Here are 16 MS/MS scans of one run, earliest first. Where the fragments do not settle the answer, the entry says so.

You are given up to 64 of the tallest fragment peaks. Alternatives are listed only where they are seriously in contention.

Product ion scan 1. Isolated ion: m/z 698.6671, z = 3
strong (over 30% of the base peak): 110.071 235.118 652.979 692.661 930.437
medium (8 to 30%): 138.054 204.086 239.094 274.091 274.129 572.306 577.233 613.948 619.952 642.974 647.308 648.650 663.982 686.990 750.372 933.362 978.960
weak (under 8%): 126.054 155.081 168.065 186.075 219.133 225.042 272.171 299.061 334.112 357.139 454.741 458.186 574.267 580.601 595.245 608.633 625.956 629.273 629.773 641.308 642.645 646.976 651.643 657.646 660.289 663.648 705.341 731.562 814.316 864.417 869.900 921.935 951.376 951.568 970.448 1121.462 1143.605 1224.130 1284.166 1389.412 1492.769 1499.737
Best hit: HPGSSEPGSDGPRKPGSSGTLS
Assignment confidence: 90%
Elemental formula: C85H136N28O34; Precursor error: +1.0 ppm
Labelled peaks:
| m/z | ion |
|---|---|
| 110.07 | Imm-H |
| 155.08 | int PG |
| 219.13 | y2 |
| 235.12 | b2 |
| 274.13 | b3-H2O |
| 357.14 | int PGSD |
| 458.19 | int PGSSE |
| 572.31 | y12 2+ |
| 577.23 | b6-H2O |
| 595.25 | b6 |
| 652.98 | y21 3+ |
| 692.66 | p-H2O 3+ |
| 705.34 | y8 |
| 750.37 | y16 2+ |
| 930.44 | y20 2+ |
| 933.36 | b10-H2O |
| 951.38 | b10 |
| 970.45 | y21-NH3 2+ |
| 978.96 | y21 2+ |
| 1143.61 | y12 |
| 1499.74 | y16 |

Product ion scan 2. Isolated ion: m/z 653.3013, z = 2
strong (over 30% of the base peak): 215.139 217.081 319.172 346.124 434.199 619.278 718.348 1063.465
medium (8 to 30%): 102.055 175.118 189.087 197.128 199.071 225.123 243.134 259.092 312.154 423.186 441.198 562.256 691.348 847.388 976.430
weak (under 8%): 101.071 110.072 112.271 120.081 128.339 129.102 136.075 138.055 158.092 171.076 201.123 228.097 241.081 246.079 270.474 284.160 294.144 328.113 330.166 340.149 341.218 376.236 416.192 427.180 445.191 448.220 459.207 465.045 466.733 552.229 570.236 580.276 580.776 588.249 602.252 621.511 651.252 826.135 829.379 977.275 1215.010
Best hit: ELSEEVGQN[+0.9840]GSR
Assignment confidence: 99%
Elemental formula: C51H84N16O24; Precursor error: +2.8 ppm; From protein: Tyrosine-protein kinase Mer (MERTK, F6Y5H9)
Labelled peaks:
| m/z | ion |
|---|---|
| 101.07 | Imm-Q |
| 102.06 | a1 |
| 158.09 | y1-NH3 |
| 175.12 | y1 |
| 189.09 | int SE-CO |
| 199.07 | int SE-H2O |
| 201.12 | int LS |
| 215.14 | a2 |
| 217.08 | int SE |
| 225.12 | b2-H2O |
| 241.08 | int EE-H2O |
| 243.13 | b2 |
| 259.09 | int EE |
| 312.15 | b3-H2O |
| 319.17 | y3 |
| 328.11 | int SEE-H2O |
| 330.17 | b3 |
| 346.12 | int SEE |
| 416.19 | y4-H2O |
| 434.20 | y4 |
| 441.20 | b4-H2O |
| 445.19 | int SEEV |
| 459.21 | b4 |
| 562.26 | y5 |
| 570.24 | b5-H2O |
| 588.25 | b5 |
| 602.25 | y6-NH3 |
| 619.28 | y6 |
| 718.35 | y7 |
| 829.38 | y8-H2O |
| 847.39 | y8 |
| 976.43 | y9 |
| 1063.47 | y10 |

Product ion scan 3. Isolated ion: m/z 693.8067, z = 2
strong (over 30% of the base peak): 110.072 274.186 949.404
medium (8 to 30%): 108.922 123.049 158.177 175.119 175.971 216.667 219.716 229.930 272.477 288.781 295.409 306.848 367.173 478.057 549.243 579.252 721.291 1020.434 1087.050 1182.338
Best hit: TQHAVEGDC[+57.0215]DVR
Assignment confidence: 99%
Elemental formula: C54H87N19O22S; Precursor error: -0.4 ppm; From protein: Alpha-2-HS-glycoprotein (AHSG, A0A5F5Q0V8)
Labelled peaks:
| m/z | ion |
|---|---|
| 110.07 | Imm-H |
| 175.12 | y1 |
| 274.19 | y2 |
| 367.17 | b3 |
| 549.24 | y4 |
| 579.25 | y10 2+ |
| 721.29 | y6 |
| 949.40 | y8 |
| 1020.43 | y9 |

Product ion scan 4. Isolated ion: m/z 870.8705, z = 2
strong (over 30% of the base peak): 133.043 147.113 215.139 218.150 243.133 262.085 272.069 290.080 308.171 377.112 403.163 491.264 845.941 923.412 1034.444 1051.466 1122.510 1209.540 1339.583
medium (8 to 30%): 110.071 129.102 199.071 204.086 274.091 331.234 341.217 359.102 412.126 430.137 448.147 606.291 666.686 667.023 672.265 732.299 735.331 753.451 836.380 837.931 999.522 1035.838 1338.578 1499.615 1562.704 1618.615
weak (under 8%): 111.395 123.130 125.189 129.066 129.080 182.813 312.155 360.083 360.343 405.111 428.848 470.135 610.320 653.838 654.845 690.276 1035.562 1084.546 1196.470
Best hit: IEC[+57.0215]ESAQSTEDC[+57.0215]IAK
Assignment confidence: 99%
Elemental formula: C68H113N19O30S2; Precursor error: -4.5 ppm
Labelled peaks:
| m/z | ion |
|---|---|
| 129.10 | y1-H2O |
| 133.04 | Imm-C(cam) |
| 147.11 | y1 |
| 215.14 | a2 |
| 218.15 | y2 |
| 243.13 | b2 |
| 262.09 | int EC[+57.0215]-CO |
| 272.07 | int EC[+57.0215]-H2O |
| 290.08 | int EC[+57.0215] |
| 331.23 | y3 |
| 359.10 | int C[+57.0215]ES-H2O |
| 377.11 | int C[+57.0215]ES |
| 403.16 | b3 |
| 448.15 | int C[+57.0215]ESA |
| 491.26 | y4 |
| 606.29 | y5 |
| 672.27 | b6-H2O |
| 690.28 | b6 |
| 735.33 | y6 |
| 836.38 | y7 |
| 923.41 | y8 |
| 1034.44 | y9-NH3 |
| 1051.47 | y9 |
| 1122.51 | y10 |
| 1209.54 | y11 |
| 1338.58 | y12 |
| 1339.58 | y12 M+1 |

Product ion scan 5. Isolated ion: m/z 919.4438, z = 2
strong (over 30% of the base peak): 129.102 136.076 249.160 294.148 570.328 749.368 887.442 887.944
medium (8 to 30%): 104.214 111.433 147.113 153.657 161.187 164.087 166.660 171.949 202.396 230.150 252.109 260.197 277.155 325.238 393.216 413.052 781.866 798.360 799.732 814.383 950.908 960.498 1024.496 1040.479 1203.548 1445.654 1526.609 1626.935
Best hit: YIAGASHNPEYLEVM[+15.9949]K
Assignment confidence: 90%
Elemental formula: C82H124N20O26S; Precursor error: +0.8 ppm; From protein: Lipocalin/cytosolic fatty-acid binding domain-containing protein (LOC100050100, A0A9L0RPN5)
Labelled peaks:
| m/z | ion |
|---|---|
| 129.10 | y1-H2O |
| 136.08 | Imm-Y |
| 147.11 | y1 |
| 230.15 | y2-CH4SO |
| 249.16 | a2 |
| 277.16 | b2 |
| 294.15 | y2 |
| 393.22 | y3 |
| 814.38 | b8 |
| 887.44 | p-CH4SO 2+ |
| 887.94 | p-CH4SO 2+ M+1 |
| 960.50 | y8-CH4SO |
| 1024.50 | y8 |
| 1040.48 | b10 |
| 1203.55 | b11 |

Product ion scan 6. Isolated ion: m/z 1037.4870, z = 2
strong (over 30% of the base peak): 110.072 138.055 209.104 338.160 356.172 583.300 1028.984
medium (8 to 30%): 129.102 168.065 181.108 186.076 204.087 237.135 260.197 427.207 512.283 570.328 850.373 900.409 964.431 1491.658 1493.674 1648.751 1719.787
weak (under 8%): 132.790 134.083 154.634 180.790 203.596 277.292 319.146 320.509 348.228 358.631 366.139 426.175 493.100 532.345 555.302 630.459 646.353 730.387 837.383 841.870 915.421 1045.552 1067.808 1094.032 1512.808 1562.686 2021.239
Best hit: HAFAGVGSGESASGEAFHVEK
Assignment confidence: 90%
Elemental formula: C90H132N26O31; Precursor error: +2.1 ppm; From protein: Alpha-2-HS-glycoprotein (AHSG, A0A5F5Q0V8)
Labelled peaks:
| m/z | ion |
|---|---|
| 110.07 | Imm-H |
| 129.10 | y1-H2O |
| 181.11 | a2 |
| 209.10 | b2 |
| 237.14 | int HV |
| 338.16 | b3-H2O |
| 356.17 | b3 |
| 427.21 | b4 |
| 512.28 | y4 |
| 555.30 | a6 |
| 583.30 | b6 |
| 730.39 | y6 |
| 850.37 | b18 2+ |
| 964.43 | b20 2+ |
| 1491.66 | y15 |
| 1562.69 | b17 |

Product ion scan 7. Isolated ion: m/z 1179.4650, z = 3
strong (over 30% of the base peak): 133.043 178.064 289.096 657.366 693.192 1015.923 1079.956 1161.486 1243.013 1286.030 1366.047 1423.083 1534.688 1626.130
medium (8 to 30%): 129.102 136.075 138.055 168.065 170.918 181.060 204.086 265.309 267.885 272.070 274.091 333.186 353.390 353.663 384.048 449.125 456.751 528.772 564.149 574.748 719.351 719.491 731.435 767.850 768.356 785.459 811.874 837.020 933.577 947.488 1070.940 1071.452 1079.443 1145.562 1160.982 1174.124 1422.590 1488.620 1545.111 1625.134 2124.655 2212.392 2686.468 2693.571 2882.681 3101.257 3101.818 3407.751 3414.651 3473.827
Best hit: unassigned

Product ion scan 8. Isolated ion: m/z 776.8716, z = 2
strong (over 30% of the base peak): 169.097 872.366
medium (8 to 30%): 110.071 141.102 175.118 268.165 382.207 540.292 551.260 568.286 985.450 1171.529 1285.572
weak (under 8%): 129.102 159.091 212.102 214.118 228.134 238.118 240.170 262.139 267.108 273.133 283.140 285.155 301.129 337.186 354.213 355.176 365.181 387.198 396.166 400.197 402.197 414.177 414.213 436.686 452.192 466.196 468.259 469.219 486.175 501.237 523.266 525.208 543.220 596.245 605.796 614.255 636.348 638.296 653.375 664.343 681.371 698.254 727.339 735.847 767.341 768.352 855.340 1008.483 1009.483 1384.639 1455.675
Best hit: PAVNWIPC[+57.0215]NNPDR
Assignment confidence: 99%
Elemental formula: C67H101N21O20S; Precursor error: +2.2 ppm; From protein: Pantetheinase (VNN1, F6Z129)
Labelled peaks:
| m/z | ion |
|---|---|
| 141.10 | a2 |
| 159.09 | Imm-W |
| 169.10 | b2 |
| 175.12 | y1 |
| 212.10 | int NP |
| 214.12 | int VN |
| 240.17 | a3 |
| 268.17 | b3 |
| 273.13 | int NW-CO |
| 285.16 | int AVN |
| 301.13 | int NW |
| 354.21 | a4 |
| 365.18 | b4-NH3 |
| 382.21 | b4 |
| 387.20 | y3 |
| 400.20 | int VNW |
| 414.21 | int NWI |
| 436.69 | y7 2+ |
| 486.18 | int PC[+57.0215]NN |
| 501.24 | y4 |
| 540.29 | a5 |
| 551.26 | b5-NH3 |
| 568.29 | b5 |
| 653.38 | a6 |
| 664.34 | b6-NH3 |
| 681.37 | b6 |
| 698.25 | int PC[+57.0215]NNPD |
| 768.35 | p-NH3 2+ |
| 855.34 | y7-NH3 |
| 872.37 | y7 |
| 985.45 | y8 |
| 1171.53 | y9 |
| 1285.57 | y10 |
| 1384.64 | y11 |
| 1455.68 | y12 |

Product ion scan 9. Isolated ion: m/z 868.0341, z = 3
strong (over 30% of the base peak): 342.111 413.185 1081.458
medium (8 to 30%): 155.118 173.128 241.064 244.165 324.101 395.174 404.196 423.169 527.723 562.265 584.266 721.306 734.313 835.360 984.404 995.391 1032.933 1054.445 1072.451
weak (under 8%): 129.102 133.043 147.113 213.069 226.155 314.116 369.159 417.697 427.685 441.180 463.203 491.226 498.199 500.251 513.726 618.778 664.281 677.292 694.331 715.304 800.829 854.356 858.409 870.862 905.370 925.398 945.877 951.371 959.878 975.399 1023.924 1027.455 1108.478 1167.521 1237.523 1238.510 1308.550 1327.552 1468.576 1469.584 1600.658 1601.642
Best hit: C[+39.9949]PTVPPGTFGHC[+57.0215]AELC[+57.0215]TGDASC[+57.0215]PK
Assignment confidence: 75%
Labelled peaks:
| m/z | ion |
|---|---|
| 129.10 | y1-H2O |
| 133.04 | Imm-C(cam) |
| 147.11 | y1 |
| 213.07 | a2 |
| 226.16 | y2-H2O |
| 241.06 | b2 |
| 244.17 | y2 |
| 314.12 | a3 |
| 324.10 | b3-H2O |
| 342.11 | b3 |
| 404.20 | y3 |
| 413.19 | a4 |
| 423.17 | b4-H2O |
| 441.18 | b4 |
| 491.23 | y4 |
| 498.20 | y9 2+ |
| 500.25 | int PPGTF |
| 562.27 | y5 |
| 677.29 | y6 |
| 734.31 | y7 |
| 835.36 | y8 |
| 905.37 | y16 2+ |
| 975.40 | y18-H2O 2+ |
| 984.40 | y18 2+ |
| 995.39 | y9 |
| 1023.92 | y19-H2O 2+ |
| 1032.93 | y19 2+ |
| 1072.45 | y20-H2O 2+ |
| 1081.46 | y20 2+ |
| 1108.48 | y10 |
| 1237.52 | y11 |
| 1308.55 | y12 |
| 1468.58 | y13 |
| 1469.58 | y13 M+1 |

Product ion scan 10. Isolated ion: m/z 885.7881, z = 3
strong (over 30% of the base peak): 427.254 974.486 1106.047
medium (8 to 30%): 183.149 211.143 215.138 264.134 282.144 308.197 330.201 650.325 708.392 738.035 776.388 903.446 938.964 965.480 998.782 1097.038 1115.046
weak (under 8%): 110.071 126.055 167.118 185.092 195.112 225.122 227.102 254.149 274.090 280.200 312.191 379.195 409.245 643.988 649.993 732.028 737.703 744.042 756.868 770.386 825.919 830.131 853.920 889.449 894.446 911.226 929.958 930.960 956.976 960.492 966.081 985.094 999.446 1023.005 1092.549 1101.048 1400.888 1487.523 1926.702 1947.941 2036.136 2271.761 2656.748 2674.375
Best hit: ELGPEQLTHHLQEVGHAAPPSPPLT
Assignment confidence: 90%
Elemental formula: C118H183N33O37; Precursor error: -1.1 ppm; From protein: Extracellular matrix protein 1 (ECM1, F6QYS3)
Labelled peaks:
| m/z | ion |
|---|---|
| 110.07 | Imm-H |
| 167.12 | int PP-CO |
| 183.15 | int PL-CO |
| 185.09 | int PS |
| 195.11 | int PP |
| 211.14 | int PL |
| 215.14 | a2 |
| 225.12 | b2-H2O |
| 227.10 | int PE |
| 282.14 | b3-H2O |
| 308.20 | int PPL |
| 312.19 | y3-H2O |
| 330.20 | y3 |
| 379.20 | b4-H2O |
| 409.25 | y4-H2O |
| 427.25 | y4 |
| 708.39 | y7 |
| 756.87 | b13 2+ |
| 825.92 | y16 2+ |
| 894.45 | y17 2+ |
| 903.45 | b16 2+ |
| 929.96 | b17-H2O 2+ |
| 938.96 | b17 2+ |
| 965.48 | b18-H2O 2+ |
| 974.49 | b18 2+ |
| 1023.01 | b19 2+ |
| 1106.05 | b21-H2O 2+ |
| 1115.05 | b21 2+ |
| 1947.94 | b18 |

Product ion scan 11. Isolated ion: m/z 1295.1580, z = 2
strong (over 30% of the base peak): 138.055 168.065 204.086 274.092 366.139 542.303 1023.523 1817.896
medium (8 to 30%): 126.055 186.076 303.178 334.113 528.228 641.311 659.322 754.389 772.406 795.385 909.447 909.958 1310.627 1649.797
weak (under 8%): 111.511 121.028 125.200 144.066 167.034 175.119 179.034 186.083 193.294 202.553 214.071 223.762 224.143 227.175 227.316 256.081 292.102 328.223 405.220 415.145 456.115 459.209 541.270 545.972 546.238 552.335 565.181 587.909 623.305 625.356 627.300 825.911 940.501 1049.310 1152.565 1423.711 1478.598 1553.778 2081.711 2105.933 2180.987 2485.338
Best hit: LLSDETLPAPELSAEPATPDPAAGAR
Assignment confidence: 90%
Elemental formula: C112H181N29O41; Precursor error: +1.7 ppm; From protein: Alpha-1-B glycoprotein (A1BG, F6VJR6)
Labelled peaks:
| m/z | ion |
|---|---|
| 175.12 | y1 |
| 227.18 | b2 |
| 303.18 | y3 |
| 459.21 | int DETL |
| 542.30 | y6 |
| 627.30 | int PELSAE |
| 641.31 | b6-H2O |
| 659.32 | b6 |
| 754.39 | y8 |
| 772.41 | b7 |
| 909.45 | y19 2+ |
| 940.50 | b9 |
| 1023.52 | y11 |
| 1152.57 | y12 |
| 1310.63 | y14 |
| 1423.71 | y15 |
| 1649.80 | y17 |
| 1817.90 | y19 |

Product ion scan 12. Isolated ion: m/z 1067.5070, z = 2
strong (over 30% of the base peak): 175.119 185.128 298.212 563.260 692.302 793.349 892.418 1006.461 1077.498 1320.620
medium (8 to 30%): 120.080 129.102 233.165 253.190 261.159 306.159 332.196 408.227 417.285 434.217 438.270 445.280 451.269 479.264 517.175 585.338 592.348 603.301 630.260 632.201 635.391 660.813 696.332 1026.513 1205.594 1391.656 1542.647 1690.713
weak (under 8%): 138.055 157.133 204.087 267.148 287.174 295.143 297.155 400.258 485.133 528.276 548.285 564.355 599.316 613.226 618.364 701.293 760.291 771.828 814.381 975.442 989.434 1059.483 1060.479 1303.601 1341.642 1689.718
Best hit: IALFFC[+47.9847]ADKANVTEEQMR
Assignment confidence: 90%
Elemental formula: C91H144N24O31S2; Precursor error: +5.8 ppm; From protein: Lipocalin/cytosolic fatty-acid binding domain-containing protein (LOC100050100, A0A9L0RPN5)
Labelled peaks:
| m/z | ion |
|---|---|
| 120.08 | Imm-F |
| 157.13 | a2 |
| 175.12 | y1 |
| 185.13 | b2 |
| 233.17 | int LF-CO |
| 261.16 | int LF |
| 267.15 | int FF-CO |
| 295.14 | int FF |
| 298.21 | b3 |
| 306.16 | y2 |
| 332.20 | int ALF |
| 408.23 | int LFF |
| 417.29 | a4 |
| 434.22 | y3 |
| 445.28 | b4 |
| 479.26 | int ALFF |
| 485.13 | int FC[+47.9847]AD |
| 517.18 | int FFC[+47.9847]A |
| 563.26 | y4 |
| 564.36 | a5 |
| 592.35 | b5 |
| 603.30 | y10 2+ |
| 660.81 | y11 2+ |
| 692.30 | y5 |
| 696.33 | y12 2+ |
| 771.83 | y13 2+ |
| 793.35 | y6 |
| 814.38 | b7 |
| 892.42 | y7 |
| 975.44 | y16 2+ |
| 989.43 | y8-NH3 |
| 1006.46 | y8 |
| 1059.48 | y9-H2O |
| 1060.48 | y9-NH3 |
| 1077.50 | y9 |
| 1205.59 | y10 |
| 1303.60 | y11-NH3 |
| 1320.62 | y11 |
| 1341.64 | b12 |
| 1391.66 | y12 |
| 1542.65 | y13 |
| 1689.72 | y14 |
| 1690.71 | y14 M+1 |

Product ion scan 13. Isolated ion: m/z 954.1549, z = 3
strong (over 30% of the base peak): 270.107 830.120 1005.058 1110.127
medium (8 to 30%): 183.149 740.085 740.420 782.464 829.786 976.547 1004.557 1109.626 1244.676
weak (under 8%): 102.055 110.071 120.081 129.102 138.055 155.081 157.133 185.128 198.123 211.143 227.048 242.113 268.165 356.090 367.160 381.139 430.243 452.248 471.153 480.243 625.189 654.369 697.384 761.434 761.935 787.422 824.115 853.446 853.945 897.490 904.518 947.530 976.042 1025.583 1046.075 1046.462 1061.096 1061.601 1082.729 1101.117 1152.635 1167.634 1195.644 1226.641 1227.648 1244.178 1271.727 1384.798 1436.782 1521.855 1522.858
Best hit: C[+39.9949]TEPGDPLGGSATIHLFVKDPVRPWK
Assignment confidence: 75%
Labelled peaks:
| m/z | ion |
|---|---|
| 102.06 | Imm-E |
| 110.07 | Imm-H |
| 120.08 | Imm-F |
| 129.10 | y1-H2O |
| 227.05 | b2-H2O |
| 268.17 | int PLG |
| 270.11 | int PGD |
| 356.09 | b3-H2O |
| 367.16 | int PGDP |
| 430.24 | y3 |
| 471.15 | b4 |
| 480.24 | int PGDPL |
| 625.19 | b6-H2O |
| 761.43 | y12 2+ |
| 761.94 | y12 2+ M+1 |
| 782.46 | y6 |
| 829.79 | y23 3+ |
| 830.12 | y23 3+ M+1 |
| 897.49 | y7 |
| 947.53 | y16 2+ |
| 976.04 | y17 2+ |
| 1004.56 | y18 2+ |
| 1005.06 | y18 2+ M+1 |
| 1025.58 | y8 |
| 1061.10 | y19 2+ |
| 1061.60 | y19 2+ M+1 |
| 1101.12 | y20-NH3 2+ |
| 1109.63 | y20 2+ |
| 1110.13 | y20 2+ M+1 |
| 1195.64 | y22 2+ |
| 1244.18 | y23 2+ |
| 1244.68 | y23 2+ M+1 |
| 1271.73 | y10 |
| 1384.80 | y11 |
| 1521.86 | y12 |
| 1522.86 | y12 M+1 |

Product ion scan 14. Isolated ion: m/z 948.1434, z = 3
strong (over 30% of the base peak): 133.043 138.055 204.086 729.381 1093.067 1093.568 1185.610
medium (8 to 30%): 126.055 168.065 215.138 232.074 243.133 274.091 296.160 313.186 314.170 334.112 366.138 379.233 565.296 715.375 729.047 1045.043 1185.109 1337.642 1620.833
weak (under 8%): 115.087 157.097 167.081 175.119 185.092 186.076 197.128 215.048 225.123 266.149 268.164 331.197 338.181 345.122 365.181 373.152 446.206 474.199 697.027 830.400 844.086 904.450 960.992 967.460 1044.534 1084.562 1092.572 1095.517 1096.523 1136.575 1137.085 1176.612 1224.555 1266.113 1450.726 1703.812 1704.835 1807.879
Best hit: EIAC[+57.0215]PSPPAIAN[+0.9840]GIILEQHDTYIYR
Assignment confidence: 90%
Elemental formula: C127H196N32O40S; Precursor error: +2.7 ppm
Labelled peaks:
| m/z | ion |
|---|---|
| 133.04 | Imm-C(cam) |
| 175.12 | y1 |
| 215.14 | a2 |
| 225.12 | b2-H2O |
| 243.13 | b2 |
| 266.15 | int PPA |
| 296.16 | b3-H2O |
| 314.17 | b3 |
| 338.18 | y2 |
| 345.12 | int C[+57.0215]PS |
| 379.23 | int PPAI |
| 446.21 | a4 |
| 474.20 | b4 |
| 565.30 | int PPAIAN[+0.9840] |
| 715.38 | y5 |
| 830.40 | y6 |
| 967.46 | y7 |
| 1044.53 | y18 2+ |
| 1045.04 | y18 2+ M+1 |
| 1093.07 | y19 2+ |
| 1093.57 | y19 2+ M+1 |
| 1095.52 | y8 |
| 1096.52 | y8 M+1 |
| 1136.58 | y20 2+ |
| 1137.09 | y20 2+ M+1 |
| 1185.11 | y21 2+ |
| 1185.61 | y21 2+ M+1 |
| 1224.56 | y9 |
| 1337.64 | y10 |
| 1450.73 | y11 |
| 1620.83 | y13 |

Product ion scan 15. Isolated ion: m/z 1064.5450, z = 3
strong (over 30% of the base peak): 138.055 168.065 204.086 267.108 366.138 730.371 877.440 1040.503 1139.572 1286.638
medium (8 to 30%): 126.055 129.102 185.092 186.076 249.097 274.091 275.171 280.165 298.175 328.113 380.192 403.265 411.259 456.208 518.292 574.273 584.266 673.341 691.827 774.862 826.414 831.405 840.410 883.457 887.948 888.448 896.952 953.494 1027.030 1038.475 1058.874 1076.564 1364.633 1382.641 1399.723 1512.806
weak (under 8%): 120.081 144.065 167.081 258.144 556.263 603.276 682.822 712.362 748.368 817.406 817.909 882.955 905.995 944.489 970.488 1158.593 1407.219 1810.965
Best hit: EHIGHVW[+31.9898]FTKDPSIILFVYFPDDKQK
Assignment confidence: 85%
Elemental formula: C152H219N35O41; Precursor error: +0.1 ppm; From protein: Lipocalin/cytosolic fatty-acid binding domain-containing protein (LOC100050100, A0A9L0RPN5)
Labelled peaks:
| m/z | ion |
|---|---|
| 120.08 | Imm-F |
| 129.10 | y1-H2O |
| 167.08 | int PS-H2O |
| 185.09 | int PS |
| 249.10 | b2-H2O |
| 258.14 | y2-NH3 |
| 267.11 | b2 |
| 275.17 | y2 |
| 280.17 | int PSI-H2O |
| 298.18 | int PSI |
| 328.11 | int PDD |
| 380.19 | b3 |
| 403.27 | y3 |
| 411.26 | int PSII |
| 456.21 | int PDDK |
| 518.29 | y4 |
| 556.26 | b5-H2O |
| 574.27 | b5 |
| 584.27 | int PDDKQ |
| 673.34 | b6 |
| 682.82 | b11-H2O 2+ |
| 691.83 | b11 2+ |
| 712.36 | y6-H2O |
| 730.37 | y6 |
| 774.86 | b13-H2O 2+ |
| 831.41 | b14-H2O 2+ |
| 840.41 | b14 2+ |
| 877.44 | y7 |
| 887.95 | b15-H2O 2+ |
| 888.45 | b15-H2O 2+ M+1 |
| 896.95 | b15 2+ |
| 944.49 | b16-H2O 2+ |
| 953.49 | b16 2+ |
| 1027.03 | b17 2+ |
| 1038.48 | b8 |
| 1040.50 | y8 |
| 1058.87 | p-NH3 3+ |
| 1076.56 | b18 2+ |
| 1139.57 | y9 |
| 1286.64 | y10 |
| 1364.63 | b11-H2O |
| 1382.64 | b11 |
| 1399.72 | y11 |
| 1512.81 | y12 |

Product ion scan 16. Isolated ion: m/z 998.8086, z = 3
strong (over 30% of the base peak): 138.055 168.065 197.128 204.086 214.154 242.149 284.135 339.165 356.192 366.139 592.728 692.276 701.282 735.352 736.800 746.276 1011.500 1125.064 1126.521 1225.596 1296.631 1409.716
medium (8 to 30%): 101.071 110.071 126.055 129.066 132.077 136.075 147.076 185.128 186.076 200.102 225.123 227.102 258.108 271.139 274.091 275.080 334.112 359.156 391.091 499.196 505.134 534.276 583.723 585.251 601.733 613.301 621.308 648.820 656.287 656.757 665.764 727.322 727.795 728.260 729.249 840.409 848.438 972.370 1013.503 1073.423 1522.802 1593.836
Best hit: QLNC[+57.0215]DDPETEQAALLAVDYINSHIHQ
Assignment confidence: 90%
Elemental formula: C127H196N36O46S; Precursor error: +7.2 ppm; From protein: Alpha-2-HS-glycoprotein (AHSG, A0A5F5Q0V8)
Labelled peaks:
| m/z | ion |
|---|---|
| 101.07 | a1 |
| 110.07 | Imm-H |
| 129.07 | y1-H2O |
| 136.08 | Imm-Y |
| 147.08 | y1 |
| 185.13 | int AL |
| 200.10 | int QA |
| 214.15 | a2 |
| 225.12 | b2-NH3 |
| 227.10 | int PE |
| 242.15 | b2 |
| 258.11 | int EQ |
| 271.14 | int QAA |
| 275.08 | int NC[+57.0215] |
| 284.14 | y2 |
| 339.17 | b3-NH3 |
| 356.19 | b3 |
| 359.16 | int TEQ |
| 391.09 | int C[+57.0215]DD |
| 499.20 | b4-NH3 |
| 505.13 | int NC[+57.0215]DD |
| 534.28 | y4 |
| 585.25 | int PETEQ |
| 613.30 | y10 2+ |
| 621.31 | y5 |
| 648.82 | y11 2+ |
| 656.29 | int PETEQA |
| 728.26 | b6-H2O |
| 729.25 | b6-NH3 |
| 735.35 | y6 |
| 746.28 | b6 |
| 848.44 | y7 |
| 972.37 | b8 |
| 1011.50 | y8 |
| 1073.42 | b9 |
| 1125.06 | y20 2+ |
| 1126.52 | y9 |
| 1225.60 | y10 |
| 1296.63 | y11 |
| 1409.72 | y12 |
| 1522.80 | y13 |
| 1593.84 | y14 |

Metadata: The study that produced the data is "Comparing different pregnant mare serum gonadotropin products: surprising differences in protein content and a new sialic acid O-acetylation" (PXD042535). Organism(s): Equus caballus. Sample details: material: pregnant mare serum gonadotropin product; product: company D. Protein digestion was performed with trypsin. Spectrometer: Q Exactive.